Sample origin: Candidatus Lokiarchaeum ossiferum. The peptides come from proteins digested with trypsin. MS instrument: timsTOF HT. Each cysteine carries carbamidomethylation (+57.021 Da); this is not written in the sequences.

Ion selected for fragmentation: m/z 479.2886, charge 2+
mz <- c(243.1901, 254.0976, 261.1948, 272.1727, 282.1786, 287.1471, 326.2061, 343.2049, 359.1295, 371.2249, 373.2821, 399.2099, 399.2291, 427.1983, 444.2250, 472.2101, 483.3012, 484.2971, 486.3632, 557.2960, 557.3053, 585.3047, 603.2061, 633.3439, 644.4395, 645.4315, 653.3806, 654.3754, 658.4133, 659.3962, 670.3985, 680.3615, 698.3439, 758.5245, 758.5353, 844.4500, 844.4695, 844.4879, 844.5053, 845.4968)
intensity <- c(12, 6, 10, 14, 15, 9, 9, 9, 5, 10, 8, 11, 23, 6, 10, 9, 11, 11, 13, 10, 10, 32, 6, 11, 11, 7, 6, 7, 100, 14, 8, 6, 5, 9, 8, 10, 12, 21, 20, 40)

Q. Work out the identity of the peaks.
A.
y3 +LLK	373.2821
y4 +I	486.3632
y6 +GD	658.4133
y7 +W	844.4879
b4	472.2101
b5 +I	585.3047
a2	272.1727
a4	444.2250
a5	557.3053

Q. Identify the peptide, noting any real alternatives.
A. IWGDILLK
Estimated confidence: 90%